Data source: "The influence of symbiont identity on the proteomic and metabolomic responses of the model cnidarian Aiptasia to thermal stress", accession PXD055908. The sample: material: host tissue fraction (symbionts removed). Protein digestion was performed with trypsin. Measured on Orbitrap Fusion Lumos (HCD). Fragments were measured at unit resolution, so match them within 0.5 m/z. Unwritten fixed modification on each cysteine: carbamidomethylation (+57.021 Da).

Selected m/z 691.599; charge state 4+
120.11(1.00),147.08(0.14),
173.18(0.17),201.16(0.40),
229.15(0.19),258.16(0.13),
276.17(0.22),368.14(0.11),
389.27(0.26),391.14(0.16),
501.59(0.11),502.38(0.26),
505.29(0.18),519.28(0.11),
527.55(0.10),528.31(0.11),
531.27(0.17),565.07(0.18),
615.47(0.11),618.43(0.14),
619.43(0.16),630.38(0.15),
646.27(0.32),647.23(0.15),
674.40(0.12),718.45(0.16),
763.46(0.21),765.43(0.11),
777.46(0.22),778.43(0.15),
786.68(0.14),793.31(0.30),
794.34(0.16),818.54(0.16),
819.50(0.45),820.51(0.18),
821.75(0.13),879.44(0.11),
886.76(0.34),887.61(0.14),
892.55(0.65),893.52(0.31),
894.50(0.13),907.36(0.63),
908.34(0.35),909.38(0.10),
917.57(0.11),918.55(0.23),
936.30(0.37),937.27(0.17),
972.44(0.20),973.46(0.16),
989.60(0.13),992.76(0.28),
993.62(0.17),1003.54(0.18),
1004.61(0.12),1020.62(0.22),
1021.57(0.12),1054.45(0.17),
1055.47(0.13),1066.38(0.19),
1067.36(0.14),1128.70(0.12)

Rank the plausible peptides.
VEESSTFLVEASHILKDDPFSSVAR
Reliability: 0.99

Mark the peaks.
immonium F at 120.11, y3++ at 173.18, a2 at 201.16, b2 at 229.15, y5-NH3 at 502.38, y5 at 519.28, y12++ at 674.40, y7 at 763.46, b14++ at 765.43, y14++ at 786.68, y16++ at 886.76, y17++ at 936.30, y19++ at 1066.38

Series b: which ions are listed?
b2 and b14.

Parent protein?
Vinculin (A0A913WQC0), residues 80 to 104.